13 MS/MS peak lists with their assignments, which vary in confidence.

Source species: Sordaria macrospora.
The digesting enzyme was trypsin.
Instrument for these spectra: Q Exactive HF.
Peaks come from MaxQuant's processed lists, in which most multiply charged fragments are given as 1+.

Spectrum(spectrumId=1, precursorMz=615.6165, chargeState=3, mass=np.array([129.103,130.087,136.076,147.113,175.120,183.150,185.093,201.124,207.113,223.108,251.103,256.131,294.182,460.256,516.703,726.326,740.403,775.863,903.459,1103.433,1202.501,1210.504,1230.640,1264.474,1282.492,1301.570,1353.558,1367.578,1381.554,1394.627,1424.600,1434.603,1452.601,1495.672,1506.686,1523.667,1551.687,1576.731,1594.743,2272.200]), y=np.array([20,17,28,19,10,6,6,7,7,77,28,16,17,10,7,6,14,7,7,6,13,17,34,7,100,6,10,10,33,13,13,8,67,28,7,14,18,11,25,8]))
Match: SYVTGYTASQADVAVFK plus a calcium ion in place of two protons (+37.947 Da), site not determined (high, 90%)
Interpreted peaks: 147.113: y1 +K | 294.182: y2 +F | 1394.627: y13 | 1495.672: y14 +T | 1594.743: y15 +V | 251.103: b2 +SY | 1282.492: b12 | 1381.554: b13 +V | 1452.601: b14 +A | 129.103: y1-H2O | 130.087: y1-NH3 | 1576.731: y15-H2O | 1264.474: b12-H2O | 223.108: a2 | 1353.558: a13 | 1424.600: a14 | 201.124: int. VT | 136.076: imm. Y

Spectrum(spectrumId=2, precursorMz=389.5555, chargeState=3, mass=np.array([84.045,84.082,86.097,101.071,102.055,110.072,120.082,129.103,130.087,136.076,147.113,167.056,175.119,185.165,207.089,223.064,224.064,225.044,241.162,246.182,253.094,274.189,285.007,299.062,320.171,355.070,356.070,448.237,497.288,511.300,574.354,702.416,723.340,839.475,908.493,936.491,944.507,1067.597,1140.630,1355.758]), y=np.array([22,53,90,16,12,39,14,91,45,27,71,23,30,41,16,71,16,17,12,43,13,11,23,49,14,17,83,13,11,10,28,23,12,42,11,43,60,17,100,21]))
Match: [Formyl]-VLSHQASAVVK (moderate, 65%) / VLS[Formyl]HQASAVVK (very low, 20%)
Interpreted peaks under the best match: 147.113: y1 +K | 246.182: y2 +V | 574.354: y6 | 702.416: y7 +Q | 839.475: y8 +H | 129.103: y1-H2O | 130.087: y1-NH3 | 908.493: y9-H2O | 84.045: imm. Q-NH3 | 84.082: imm. K-NH3 | 86.097: imm. L/I | 101.071: imm. Q | 110.072: imm. H

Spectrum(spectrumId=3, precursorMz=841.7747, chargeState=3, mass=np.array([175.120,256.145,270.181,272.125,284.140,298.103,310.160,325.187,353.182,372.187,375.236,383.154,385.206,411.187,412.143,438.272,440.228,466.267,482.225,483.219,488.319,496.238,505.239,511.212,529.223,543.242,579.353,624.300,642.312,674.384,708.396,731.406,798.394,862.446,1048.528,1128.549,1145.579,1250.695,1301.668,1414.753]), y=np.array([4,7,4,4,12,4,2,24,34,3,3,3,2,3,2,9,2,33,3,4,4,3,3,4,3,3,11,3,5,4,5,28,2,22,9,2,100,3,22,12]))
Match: Q[Ammonia-loss]GALLLEQDGIIKP[Oxidation]WMGGEISLR (very low, 15%) / Q[Ammonia-loss]GALLLEQDGIIKPWM[Oxidation]GGEISLR (very low, 10%) / QGALLLEQ[Ammonia-loss]DGIIKPWM[Oxidation]GGEISLR (very low, 5%)
Interpreted peaks under the best match: 175.120: y1 +R | 375.236: y3 +SL | 488.319: y4 +I | 674.384: y6 +GE | 731.406: y7 +G | 862.446: y8 +M | 1048.528: y9 +W | 353.182: b4 | 466.267: b5 +L | 579.353: b6 +L | 708.396: b7 +E | 325.187: a4 | 438.272: a5

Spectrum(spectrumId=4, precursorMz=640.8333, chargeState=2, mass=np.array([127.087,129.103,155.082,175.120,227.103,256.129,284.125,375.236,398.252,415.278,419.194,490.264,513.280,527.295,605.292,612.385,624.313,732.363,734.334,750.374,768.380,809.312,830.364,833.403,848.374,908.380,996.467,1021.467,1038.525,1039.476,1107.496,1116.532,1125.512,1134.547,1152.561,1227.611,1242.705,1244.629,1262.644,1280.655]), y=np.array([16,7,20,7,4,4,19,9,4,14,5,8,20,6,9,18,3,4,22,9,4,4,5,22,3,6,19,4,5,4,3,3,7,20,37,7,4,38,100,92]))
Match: RLQDEEVILK + a potassium ion in place of a proton (+37.956 Da) (site open) (low, 40%)
Interpreted peaks: 768.380: y6 | 398.252: b3 +RLQ | 513.280: b4 +D | 809.312: b6 +E[Cation:K]E | 908.380: b7 +V | 1021.467: b8 +I | 1134.547: b9 +L | 129.103: y1-H2O | 750.374: y6-H2O | 1116.532: b9-H2O | 1280.655: parent

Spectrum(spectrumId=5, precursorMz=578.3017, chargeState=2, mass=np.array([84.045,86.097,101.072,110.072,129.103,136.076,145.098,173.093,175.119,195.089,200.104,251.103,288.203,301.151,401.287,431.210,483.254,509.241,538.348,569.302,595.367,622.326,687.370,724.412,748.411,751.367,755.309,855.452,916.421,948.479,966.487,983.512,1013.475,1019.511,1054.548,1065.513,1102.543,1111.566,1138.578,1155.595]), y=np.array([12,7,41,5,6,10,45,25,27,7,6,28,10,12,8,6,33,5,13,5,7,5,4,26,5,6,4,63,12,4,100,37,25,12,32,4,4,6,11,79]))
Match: TAQME[Carbamidomethyl]HILR (low, 45%) / TAQMEH[Carbamidomethyl]ILR (very low, 25%)
Interpreted peaks under the best match: 175.119: y1 +R | 288.203: y2 +L | 401.287: y3 +I | 538.348: y4 +H | 724.412: y5 +E[Carbamidomethyl] | 855.452: y6 +M | 983.512: y7 +Q | 1054.548: y8 +A | 173.093: b2 +TA | 301.151: b3 +Q | 755.309: b6 +ME[Carbamidomethyl]H | 966.487: y7-NH3 | 483.254: y7-H2O^2 | 145.098: a2 | 569.302: parent-H2O^2 | 1155.595: parent | 200.104: int. AQ | 84.045: imm. Q-NH3 | 86.097: imm. L/I | 101.072: imm. Q | 110.072: imm. H

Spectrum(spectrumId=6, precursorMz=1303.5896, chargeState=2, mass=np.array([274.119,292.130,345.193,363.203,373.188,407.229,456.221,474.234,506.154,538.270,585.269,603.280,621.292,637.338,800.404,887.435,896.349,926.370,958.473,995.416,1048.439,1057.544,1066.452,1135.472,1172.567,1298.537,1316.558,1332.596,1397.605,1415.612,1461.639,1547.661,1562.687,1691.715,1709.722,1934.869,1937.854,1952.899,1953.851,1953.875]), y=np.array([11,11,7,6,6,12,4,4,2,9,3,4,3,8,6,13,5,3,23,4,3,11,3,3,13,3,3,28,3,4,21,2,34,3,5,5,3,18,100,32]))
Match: FGSVTEC[Carbamidomethyl]DVASYVMYPKVFEDY (high, 90%)
Molecular formula: C119H168N24O38S2
Share of listed intensity explained: 19%
Peptide ends: one end was not made by the enzyme
Interpreted peaks: 292.130: b3 +FGS | 621.292: b6 +VTE | 896.349: b8 +C[Carbamidomethyl]D | 995.416: b9 +V | 1066.452: b10 +A | 1316.558: b12 +SY | 1415.612: b13 +V | 1709.722: b15 +MY | 1934.869: b17 +PK | 274.119: b3-H2O | 373.188: b4-H2O | 474.234: b5-H2O | 603.280: b6-H2O | 1048.439: b10-H2O | 1135.472: b11-H2O | 1298.537: b12-H2O | 1397.605: b13-H2O | 1691.715: b15-H2O

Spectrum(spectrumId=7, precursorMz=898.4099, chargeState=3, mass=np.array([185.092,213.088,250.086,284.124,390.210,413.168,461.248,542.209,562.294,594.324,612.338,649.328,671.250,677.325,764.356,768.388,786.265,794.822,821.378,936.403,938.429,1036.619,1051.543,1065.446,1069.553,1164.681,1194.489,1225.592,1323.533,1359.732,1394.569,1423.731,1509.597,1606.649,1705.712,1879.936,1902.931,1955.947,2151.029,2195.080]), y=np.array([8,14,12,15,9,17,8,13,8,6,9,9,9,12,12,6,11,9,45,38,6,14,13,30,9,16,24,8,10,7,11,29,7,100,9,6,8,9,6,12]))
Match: SSPSVGSALTTVPDAEEEDGSS[Formyl]TANTR (low, 50%) / SSPSVGSALTTVPDAEEEDGS[Formyl]STANTR (very low, 35%)
Interpreted peaks under the best match: 390.210: y3 +NTR | 461.248: y4 +A | 562.294: y5 +T | 677.325: y6 +S[Formyl] | 764.356: y7 +S | 821.378: y8 +G | 936.403: y9 +D | 1065.446: y10 +E | 1194.489: y11 +E | 1323.533: y12 +E | 1394.569: y13 +A | 1509.597: y14 +D | 1606.649: y15 +P | 1705.712: y16 +V | 794.822: y15-H2O^2 | 768.388: b9-H2O | 1069.553: b12-H2O | 185.092: int. SP | 213.088: int. PD | 284.124: int. PDA | 413.168: int. PDAE | 542.209: int. PDAEE | 671.250: int. PDAEEE

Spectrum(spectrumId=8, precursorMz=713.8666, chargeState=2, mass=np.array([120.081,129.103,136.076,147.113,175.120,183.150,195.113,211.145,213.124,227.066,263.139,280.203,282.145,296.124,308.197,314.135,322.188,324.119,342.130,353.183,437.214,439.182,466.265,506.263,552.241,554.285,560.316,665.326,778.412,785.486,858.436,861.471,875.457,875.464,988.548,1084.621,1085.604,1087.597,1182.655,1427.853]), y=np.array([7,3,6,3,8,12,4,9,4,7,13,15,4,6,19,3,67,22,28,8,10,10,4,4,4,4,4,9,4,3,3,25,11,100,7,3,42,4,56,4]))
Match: [Formyl]-ESPPLPILDDFR (moderate, 80%) / ES[Formyl]PPLPILDDFR (very low, 10%)
Interpreted peaks under the best match: 175.120: y1 +R | 322.188: y2 +F | 437.214: y3 +D | 552.241: y4 +D | 665.326: y5 +L | 778.412: y6 +I | 875.464: y7 +P | 988.548: y8 +L | 1085.604: y9 +P | 1182.655: y10 +P | 342.130: b3 +[Formyl]-ESP | 439.182: b4 +P | 858.436: y7-NH3 | 227.066: b2-H2O | 324.119: b3-H2O | 314.135: a3 | 183.150: int. PL-CO | 195.113: int. PP | 211.145: int. PL | 282.145: int. SPP | 308.197: int. PPL | 554.285: int. PILDD | 120.081: imm. F

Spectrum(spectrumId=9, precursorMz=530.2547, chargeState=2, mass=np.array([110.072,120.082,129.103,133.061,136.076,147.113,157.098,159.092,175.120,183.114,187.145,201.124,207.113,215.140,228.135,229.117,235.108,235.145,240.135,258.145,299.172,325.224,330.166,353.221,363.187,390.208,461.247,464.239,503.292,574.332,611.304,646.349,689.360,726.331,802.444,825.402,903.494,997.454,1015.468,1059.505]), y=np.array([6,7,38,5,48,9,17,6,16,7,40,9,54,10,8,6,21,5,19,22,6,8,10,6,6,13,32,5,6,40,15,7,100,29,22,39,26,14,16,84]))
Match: AYVDFTTS[Formyl]K (low, 55%) / AYVDFTT[Formyl]SK (very low, 35%)
Interpreted peaks under the best match: 147.113: y1 +K | 363.187: y3 +TS[Formyl] | 464.239: y4 +T | 611.304: y5 +F | 726.331: y6 +D | 825.402: y7 +V | 235.108: b2 +AY | 129.103: y1-H2O | 207.113: a2 | 1059.505: parent | 120.082: imm. F | 136.076: imm. Y

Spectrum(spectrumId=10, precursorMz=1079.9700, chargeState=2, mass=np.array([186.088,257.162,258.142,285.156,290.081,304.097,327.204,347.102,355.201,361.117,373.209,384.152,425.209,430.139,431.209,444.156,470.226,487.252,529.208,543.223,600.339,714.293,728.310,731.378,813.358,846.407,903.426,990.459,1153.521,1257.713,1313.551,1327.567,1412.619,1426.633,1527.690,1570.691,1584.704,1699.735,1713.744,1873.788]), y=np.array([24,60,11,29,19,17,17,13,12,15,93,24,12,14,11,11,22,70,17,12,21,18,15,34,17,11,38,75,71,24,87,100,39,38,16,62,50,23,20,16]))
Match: no peptide assigned

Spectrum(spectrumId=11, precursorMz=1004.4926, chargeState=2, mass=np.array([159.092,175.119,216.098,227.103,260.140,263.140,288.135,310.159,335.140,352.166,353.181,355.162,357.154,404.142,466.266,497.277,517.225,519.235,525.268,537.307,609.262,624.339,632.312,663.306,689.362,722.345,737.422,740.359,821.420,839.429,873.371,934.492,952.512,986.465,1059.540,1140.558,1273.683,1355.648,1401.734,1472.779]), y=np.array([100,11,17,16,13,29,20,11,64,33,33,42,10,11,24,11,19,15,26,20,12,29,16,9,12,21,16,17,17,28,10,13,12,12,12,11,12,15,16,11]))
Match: SQPEQGLVLSNSDISTWF (high, 90%)
Molecular formula: C89H134N22O31
Share of listed intensity explained: 48%
Peptide ends: one end was not made by the enzyme
Interpreted peaks: 352.166: y2 +WF | 216.098: b2 +SQ | 740.359: b7 | 839.429: b8 +V | 952.512: b9 +L | 1355.648: b13 | 609.262: b6-H2O | 722.345: b7-H2O | 821.420: b8-H2O | 934.492: b9-H2O | 355.162: int. QPE | 404.142: int. SNSD | 525.268: int. PEQGL | 624.339: int. PEQGLV | 159.092: imm. W

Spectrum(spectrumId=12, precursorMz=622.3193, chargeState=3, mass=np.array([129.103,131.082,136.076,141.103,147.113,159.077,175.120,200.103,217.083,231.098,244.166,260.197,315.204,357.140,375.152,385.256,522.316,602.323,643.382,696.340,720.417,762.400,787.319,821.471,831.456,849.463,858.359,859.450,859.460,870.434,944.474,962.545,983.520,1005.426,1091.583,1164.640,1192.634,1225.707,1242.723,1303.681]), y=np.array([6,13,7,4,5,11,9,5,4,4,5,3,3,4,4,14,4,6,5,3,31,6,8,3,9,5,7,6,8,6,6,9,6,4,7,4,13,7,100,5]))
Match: SATDVAQTELT[Formyl]PTHPIR (high, 90%)
Molecular formula: C79H129N23O29
Share of listed intensity explained: 36%
Interpreted peaks: 175.120: y1 +R | 385.256: y3 +PI | 522.316: y4 +H | 720.417: y6 +PT | 849.463: y7 +T[Formyl] | 962.545: y8 +L | 1091.583: y9 +E | 1192.634: y10 +T | 159.077: b2 +SA | 375.152: b4 +TD | 831.456: y7-H2O | 357.140: b4-H2O | 131.082: a2

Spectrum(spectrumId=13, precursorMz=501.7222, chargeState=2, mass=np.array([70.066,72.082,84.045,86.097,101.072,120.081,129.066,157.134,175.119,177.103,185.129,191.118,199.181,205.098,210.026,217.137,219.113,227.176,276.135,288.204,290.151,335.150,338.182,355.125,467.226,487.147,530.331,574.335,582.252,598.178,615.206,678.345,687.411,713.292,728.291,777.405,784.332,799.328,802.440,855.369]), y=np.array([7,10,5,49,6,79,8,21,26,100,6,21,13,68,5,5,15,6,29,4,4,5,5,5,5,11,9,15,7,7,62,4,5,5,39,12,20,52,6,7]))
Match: FAAMDEYR (very high, 99%)
Molecular formula: C44H63N11O14S
Share of listed intensity explained: 26%
Peptide ends: one end was not made by the enzyme
Interpreted peaks: 175.119: y1 +R | 338.182: y2 +Y | 467.226: y3 +E | 582.252: y4 +D | 713.292: y5 +M | 784.332: y6 +A | 855.369: y7 +A | 219.113: b2 +FA | 290.151: b3 +A | 191.118: a2 | 84.045: imm. E-H2O | 120.081: imm. F